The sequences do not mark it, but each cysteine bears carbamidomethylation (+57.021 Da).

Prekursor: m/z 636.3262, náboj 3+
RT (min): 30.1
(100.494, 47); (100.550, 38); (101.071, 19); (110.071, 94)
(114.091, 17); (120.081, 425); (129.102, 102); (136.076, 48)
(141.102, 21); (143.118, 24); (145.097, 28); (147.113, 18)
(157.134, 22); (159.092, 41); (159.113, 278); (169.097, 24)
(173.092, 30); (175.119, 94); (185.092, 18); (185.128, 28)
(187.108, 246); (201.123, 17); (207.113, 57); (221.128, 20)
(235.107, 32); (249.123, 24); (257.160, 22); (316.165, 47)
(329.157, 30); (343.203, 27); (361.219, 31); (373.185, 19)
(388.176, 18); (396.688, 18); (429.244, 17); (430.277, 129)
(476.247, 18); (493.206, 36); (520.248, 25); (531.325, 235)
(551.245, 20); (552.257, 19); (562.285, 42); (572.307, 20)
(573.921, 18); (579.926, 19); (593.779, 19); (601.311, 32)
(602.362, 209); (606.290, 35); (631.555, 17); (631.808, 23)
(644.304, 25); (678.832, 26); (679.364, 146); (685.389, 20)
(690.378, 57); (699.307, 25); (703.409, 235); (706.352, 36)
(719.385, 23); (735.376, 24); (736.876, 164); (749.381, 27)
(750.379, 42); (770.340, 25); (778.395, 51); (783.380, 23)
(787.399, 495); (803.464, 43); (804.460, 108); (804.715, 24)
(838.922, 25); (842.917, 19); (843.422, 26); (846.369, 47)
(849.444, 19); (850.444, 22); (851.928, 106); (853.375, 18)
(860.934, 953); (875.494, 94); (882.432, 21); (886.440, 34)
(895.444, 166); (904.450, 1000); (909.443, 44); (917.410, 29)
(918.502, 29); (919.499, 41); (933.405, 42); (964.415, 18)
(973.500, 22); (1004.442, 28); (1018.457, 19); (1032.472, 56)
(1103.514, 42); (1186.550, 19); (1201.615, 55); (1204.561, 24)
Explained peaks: 175.119 y1 +R | 430.277 y4 +GVV | 531.325 y5 +T | 602.362 y6 +A | 703.409 y7 +T | 804.460 y8 +T | 875.494 y9 +A | 1201.615 y13 | 601.311 y13++ | 679.364 y14++ +R | 736.876 y15++ +D | 787.399 y16++ +T | 860.934 y17++ +F | 904.450 y18++ +S | 187.108 b2 +VS | 706.352 b6 | 1032.472 b10 | 1103.514 b11 +A | 552.257 b11++ | 1204.561 b12 +T | 257.160 y2-NH3 | 343.203 y7-H2O++ | 429.244 y9-H2O++ | 973.500 y10-NH3 | 778.395 y16-H2O++ | 851.928 y17-H2O++ | 895.444 y18-H2O++ | 169.097 b2-H2O | 316.165 b3-H2O | 1186.550 b12-H2O | 593.779 b12-H2O++ | 644.304 b13-H2O++ | 159.113 a2 | 145.097 AT-CO internal | 173.092 AT internal | 207.113 SF-CO internal | 221.128 FT-CO internal | 235.107 SF internal | 249.123 FT internal | 373.185 TDR internal | 520.248 FTDR internal | 120.081 Imm-F
Peptide: VSFTDRPGGDATTATGVVR
Confidence: 99%
Formula: C80H131N25O29; Theoretical neutral mass: 1905.9545 Da; Bond coverage: 13 of 18; Precursor neutral mass: 1905.957 Da

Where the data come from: Digestion was done with trypsin. The measurements used Orbitrap Exploris 480 as the mass spectrometer and HCD for fragmentation.